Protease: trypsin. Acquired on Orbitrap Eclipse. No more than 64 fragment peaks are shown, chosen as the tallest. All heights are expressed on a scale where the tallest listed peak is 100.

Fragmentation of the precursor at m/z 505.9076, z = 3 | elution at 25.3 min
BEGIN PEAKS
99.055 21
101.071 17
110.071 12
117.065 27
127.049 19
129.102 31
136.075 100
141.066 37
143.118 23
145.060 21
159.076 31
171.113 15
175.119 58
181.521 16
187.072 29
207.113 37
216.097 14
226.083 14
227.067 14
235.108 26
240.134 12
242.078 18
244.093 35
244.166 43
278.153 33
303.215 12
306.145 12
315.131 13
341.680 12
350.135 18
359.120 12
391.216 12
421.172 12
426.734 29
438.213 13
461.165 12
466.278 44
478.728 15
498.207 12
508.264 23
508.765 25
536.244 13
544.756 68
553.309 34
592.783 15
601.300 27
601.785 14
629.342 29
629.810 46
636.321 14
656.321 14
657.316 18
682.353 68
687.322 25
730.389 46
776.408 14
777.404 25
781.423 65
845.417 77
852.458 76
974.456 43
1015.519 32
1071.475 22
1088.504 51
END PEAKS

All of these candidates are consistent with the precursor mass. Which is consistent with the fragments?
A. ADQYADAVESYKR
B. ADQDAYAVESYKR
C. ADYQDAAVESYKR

Answer B: ADQDAYAVESYKR.

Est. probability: 99%
Labelled peaks:
136.075  imm(Y)
852.458  y7
682.353  y5
781.423  y6
175.119  y1
466.278  y3
553.309  y4
1015.519  y8
159.076  a2
187.072  b2
426.734  y7²⁺
601.300  y10²⁺
508.765  y8²⁺+i
508.264  y8²⁺
350.135  DAY internal
101.071  imm(Q)
592.783  y10-NH3²⁺
656.321  y11-H2O²⁺
315.131  b3
303.215  y2
306.145  AYA internal
421.172  DAYA internal
341.680  y5²⁺
359.120  DQD internal
391.216  y6²⁺